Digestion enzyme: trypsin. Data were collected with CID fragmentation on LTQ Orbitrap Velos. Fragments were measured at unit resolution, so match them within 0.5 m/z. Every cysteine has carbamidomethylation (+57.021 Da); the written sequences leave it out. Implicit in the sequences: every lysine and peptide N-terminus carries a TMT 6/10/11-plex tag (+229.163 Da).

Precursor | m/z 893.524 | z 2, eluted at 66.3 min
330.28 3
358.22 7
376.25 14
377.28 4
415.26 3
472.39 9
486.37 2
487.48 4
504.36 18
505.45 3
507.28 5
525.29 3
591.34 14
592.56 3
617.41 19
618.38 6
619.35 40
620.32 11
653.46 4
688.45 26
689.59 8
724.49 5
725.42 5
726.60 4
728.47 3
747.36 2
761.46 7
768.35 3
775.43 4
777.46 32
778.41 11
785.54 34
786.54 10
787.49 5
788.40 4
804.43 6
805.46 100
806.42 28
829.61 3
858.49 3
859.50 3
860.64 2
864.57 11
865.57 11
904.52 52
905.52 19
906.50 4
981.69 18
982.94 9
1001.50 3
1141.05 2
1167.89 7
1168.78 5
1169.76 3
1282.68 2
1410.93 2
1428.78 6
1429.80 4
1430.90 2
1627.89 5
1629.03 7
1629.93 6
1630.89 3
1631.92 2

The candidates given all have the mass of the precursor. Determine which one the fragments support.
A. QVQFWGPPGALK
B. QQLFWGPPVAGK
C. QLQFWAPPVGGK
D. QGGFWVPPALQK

D fits best.

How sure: secure, 99%
Ions assigned:
376.25 → y1
504.36 → y2
617.41 → y3
688.45 → y4
785.54 → y5
981.69 → y7
1428.78 → y11
358.22 → b1
415.26 → b2
472.39 → b3
619.35 → b4
805.46 → b5
904.52 → b6
1001.50 → b7
1282.68 → b10
486.37 → y2-H2O
864.57 → y6-H2O
865.57 → y6-NH3
330.28 → a1
591.34 → a4
777.46 → a5
377.28 → y1 13C
505.45 → y2 13C
618.38 → y3 13C
620.32 → b4 13C
689.59 → y4 13C
786.54 → y5 13C
806.42 → b5 13C
905.52 → b6 13C
1429.80 → y11 13C